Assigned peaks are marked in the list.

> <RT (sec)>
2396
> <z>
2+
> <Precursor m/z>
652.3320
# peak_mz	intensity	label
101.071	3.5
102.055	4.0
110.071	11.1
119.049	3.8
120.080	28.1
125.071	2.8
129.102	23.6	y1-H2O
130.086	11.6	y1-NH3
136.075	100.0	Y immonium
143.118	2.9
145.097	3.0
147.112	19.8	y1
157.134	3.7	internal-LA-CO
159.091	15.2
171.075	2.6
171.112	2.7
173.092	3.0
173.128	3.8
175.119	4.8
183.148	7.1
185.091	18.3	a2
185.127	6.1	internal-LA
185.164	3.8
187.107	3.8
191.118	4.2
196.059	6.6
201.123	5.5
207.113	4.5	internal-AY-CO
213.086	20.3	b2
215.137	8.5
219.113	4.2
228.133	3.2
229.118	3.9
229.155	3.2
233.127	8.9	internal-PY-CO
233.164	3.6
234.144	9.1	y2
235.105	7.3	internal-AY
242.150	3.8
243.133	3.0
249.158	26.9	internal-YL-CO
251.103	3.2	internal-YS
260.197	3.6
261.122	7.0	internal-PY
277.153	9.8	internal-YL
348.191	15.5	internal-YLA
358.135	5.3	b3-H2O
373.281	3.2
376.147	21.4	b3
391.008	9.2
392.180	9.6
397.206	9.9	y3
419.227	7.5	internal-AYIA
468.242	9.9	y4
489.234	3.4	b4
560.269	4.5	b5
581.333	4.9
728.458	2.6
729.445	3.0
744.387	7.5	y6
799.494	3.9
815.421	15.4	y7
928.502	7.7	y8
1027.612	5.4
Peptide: DPYLAYIAYSK [secure]
Modifications: none | Elemental formula: C63H90N12O18 | Monoisotopic mass: 1302.6496 Da | Precursor mass error: -0.1 ppm | Matched intensity: 66% | Backbone bonds with an ion: 8 of 10 | Protein: Clathrin heavy chain (DASC09_028670, A0AAV5QLW8) | Order not shown by the fragments: D1-P2, Y6-I7

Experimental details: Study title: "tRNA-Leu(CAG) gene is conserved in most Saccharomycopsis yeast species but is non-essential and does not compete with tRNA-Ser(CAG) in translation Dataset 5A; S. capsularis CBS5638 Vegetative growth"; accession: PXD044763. Sample source (organism): Saccharomycopsis capsularis. Experimental condition: strain: CBS5638; material: cells; time: 3 days (vegetative growth); medium: YPD agar. Enzyme: trypsin. Fragmentation was carried out by HCD, with Q Exactive as the instrument.